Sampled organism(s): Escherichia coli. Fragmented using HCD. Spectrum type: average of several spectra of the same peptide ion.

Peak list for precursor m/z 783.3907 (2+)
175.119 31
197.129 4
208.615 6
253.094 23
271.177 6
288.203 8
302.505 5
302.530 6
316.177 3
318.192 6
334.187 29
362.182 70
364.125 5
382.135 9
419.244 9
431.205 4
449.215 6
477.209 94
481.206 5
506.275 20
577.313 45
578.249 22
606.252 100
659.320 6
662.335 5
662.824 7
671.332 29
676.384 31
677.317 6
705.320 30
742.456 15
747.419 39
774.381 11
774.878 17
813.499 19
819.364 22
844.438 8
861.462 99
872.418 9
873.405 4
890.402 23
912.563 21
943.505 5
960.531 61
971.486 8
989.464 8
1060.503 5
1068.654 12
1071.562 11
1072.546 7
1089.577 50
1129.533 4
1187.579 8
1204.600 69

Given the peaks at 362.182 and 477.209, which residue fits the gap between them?
The gap equals 115.027 and corresponds to aspartate (D), which has a residue mass of 115.027.

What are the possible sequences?
Q[Gln->pyro-Glu]LHDEVNAVASMLR
Confidence in the match: 99%
Alternatives: none close

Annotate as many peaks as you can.
y1 at 175.119; a2 at 197.129; int HD at 253.094; y2-NH3 at 271.177; y2 at 288.203; a3 at 334.187; b3 at 362.182; int HDE-H2O at 364.125; int HDE at 382.135; y3 at 419.244; a4 at 449.215; b4 at 477.209; int HDEV at 481.206; y4 at 506.275; y5 at 577.313; a5 at 578.249; b5 at 606.252; y12-NH3^2 at 662.824; y12^2 at 671.332; y6 at 676.384; a6 at 677.317; b6 at 705.320; y7 at 747.419; precursor-H2O^2 at 774.381; precursor-NH3^2 at 774.878; b7 at 819.364; y8-NH3 at 844.438; y8 at 861.462; b8 at 890.402; y9-NH3 at 943.505; y9 at 960.531; b9 at 989.464; b10 at 1060.503; y10-H2O at 1071.562; y10-NH3 at 1072.546; y10 at 1089.577; b11-H2O at 1129.533; y11-NH3 at 1187.579; y11 at 1204.600